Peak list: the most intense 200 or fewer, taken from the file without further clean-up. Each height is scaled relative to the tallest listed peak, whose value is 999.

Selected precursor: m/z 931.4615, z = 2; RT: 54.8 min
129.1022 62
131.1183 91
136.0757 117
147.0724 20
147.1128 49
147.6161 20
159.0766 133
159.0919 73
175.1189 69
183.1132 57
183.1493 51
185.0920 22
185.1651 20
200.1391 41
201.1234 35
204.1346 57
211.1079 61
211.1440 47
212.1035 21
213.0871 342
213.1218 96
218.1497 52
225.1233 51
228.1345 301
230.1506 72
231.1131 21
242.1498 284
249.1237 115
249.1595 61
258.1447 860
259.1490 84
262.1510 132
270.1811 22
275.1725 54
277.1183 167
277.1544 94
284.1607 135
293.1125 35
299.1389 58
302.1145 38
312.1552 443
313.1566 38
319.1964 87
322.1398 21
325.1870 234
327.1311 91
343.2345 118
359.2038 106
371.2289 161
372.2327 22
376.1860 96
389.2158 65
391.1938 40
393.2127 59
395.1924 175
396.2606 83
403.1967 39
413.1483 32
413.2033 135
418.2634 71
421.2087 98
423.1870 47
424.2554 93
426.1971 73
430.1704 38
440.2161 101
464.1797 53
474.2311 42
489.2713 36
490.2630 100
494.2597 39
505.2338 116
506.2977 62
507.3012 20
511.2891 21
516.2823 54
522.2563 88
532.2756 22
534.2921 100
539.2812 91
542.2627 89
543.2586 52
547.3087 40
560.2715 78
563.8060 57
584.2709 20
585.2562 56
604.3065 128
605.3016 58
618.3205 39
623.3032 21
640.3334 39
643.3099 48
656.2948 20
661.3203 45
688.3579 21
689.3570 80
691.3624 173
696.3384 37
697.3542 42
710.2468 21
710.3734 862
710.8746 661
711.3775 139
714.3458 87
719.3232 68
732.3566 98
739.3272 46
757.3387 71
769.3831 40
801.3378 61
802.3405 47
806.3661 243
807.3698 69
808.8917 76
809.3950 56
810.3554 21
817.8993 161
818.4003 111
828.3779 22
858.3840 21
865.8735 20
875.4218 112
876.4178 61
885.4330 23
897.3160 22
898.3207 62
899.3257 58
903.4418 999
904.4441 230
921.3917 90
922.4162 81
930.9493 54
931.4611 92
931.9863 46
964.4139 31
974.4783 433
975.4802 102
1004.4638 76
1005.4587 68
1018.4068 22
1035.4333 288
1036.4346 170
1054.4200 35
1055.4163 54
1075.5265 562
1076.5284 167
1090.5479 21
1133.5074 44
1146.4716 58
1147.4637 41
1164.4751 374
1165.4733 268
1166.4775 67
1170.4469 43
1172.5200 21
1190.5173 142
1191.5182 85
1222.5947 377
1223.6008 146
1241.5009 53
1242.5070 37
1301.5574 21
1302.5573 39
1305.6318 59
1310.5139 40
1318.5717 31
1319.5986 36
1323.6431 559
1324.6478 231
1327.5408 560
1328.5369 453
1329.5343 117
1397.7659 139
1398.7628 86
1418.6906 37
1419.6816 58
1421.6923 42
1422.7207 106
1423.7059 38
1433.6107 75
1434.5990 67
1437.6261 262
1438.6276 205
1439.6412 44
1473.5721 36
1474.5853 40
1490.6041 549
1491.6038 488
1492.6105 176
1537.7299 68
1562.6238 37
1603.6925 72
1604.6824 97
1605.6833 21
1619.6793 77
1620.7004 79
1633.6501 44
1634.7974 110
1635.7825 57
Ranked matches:
#1 LNPDVTFTAPDGSEVTAK (confident)
PTMs: none | Molecular formula: C81H128N20O30 | Precursor error: -1.1 ppm | Protein's organism: Paracoccus denitrificans | Neutral mass: 1860.908 Da | Stretches of unproven order: L1-N2, P10-D11, G12-S13
Labelled peaks: [(903.4418, "y9"), (1075.5265, "y11"), (1323.6431, "y13"), (312.1552, "int PDV"), (974.4783, "y10"), (1222.5947, "y12"), (228.1345, "b2"), (325.1870, "b3"), (1324.6478, "y13 13C"), (904.4441, "y9 13C"), (691.3624, "y7"), (1076.5284, "y11 13C"), (817.8993, "y16^2"), (1223.6008, "y12 13C"), (413.2033, "int PDVT"), (818.4003, "y16^2 13C"), (1634.7974, "y16"), (1422.7207, "y14"), (975.4802, "y10 13C"), (440.2161, "b4"), (421.2087, "int TFTA"), (931.4611, "precursor^2"), (539.2812, "b5"), (327.1311, "int NPD"), (522.2563, "b5-NH3"), (319.1964, "y3"), (560.2715, "int PDVTF"), (808.8917, "y16-H2O^2"), (426.1971, "int NPDV"), (418.2634, "y4"), (1537.7299, "y15"), (129.1022, "y1-H2O"), (211.1079, "b2-NH3"), (1305.6318, "y13-H2O"), (809.3950, "y16-H2O^2 13C"), (218.1497, "y2"), (147.1128, "y1"), (423.1870, "b4-NH3"), (661.3203, "int PDVTFT"), (200.1391, "a2"), (547.3087, "y5"), (640.3334, "b6"), (313.1566, "int PDV 13C"), (201.1234, "y2-NH3"), (885.4330, "y9-H2O"), (511.2891, "a5"), (623.3032, "b6-NH3")]
Likely co-fragmented peptide: TGVIYYENDSDVNESR/2 at m/z 930.92, with b2 159.0766, y1 175.1189, b3 258.1447, y2 262.1510, b4 371.2289, y3 391.1938, y4 505.2338, b5 534.2921, y5 604.3065, b6 697.3542, y7 806.3661, y8 921.3917, y9 1035.4333, y10 1164.4751, y11 1327.5408, y12 1490.6041, y13 1603.6925

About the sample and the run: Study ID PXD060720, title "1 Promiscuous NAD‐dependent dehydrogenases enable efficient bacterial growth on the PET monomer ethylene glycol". Organism of origin: Paracoccus denitrificans SD1. The study asks which enzymes let Paracoccus denitrificans grow on the PET monomer ethylene glycol. Label-free whole-cell proteomics compared cells grown on ethylene glycol with cells grown on glyoxylate, and also profiled laboratory-evolved strains grown on ethylene glycol. Conditions of this sample: material: cells. Digestion was done with trypsin. Fragmentation was carried out by HCD, with Orbitrap Exploris 480 as the instrument.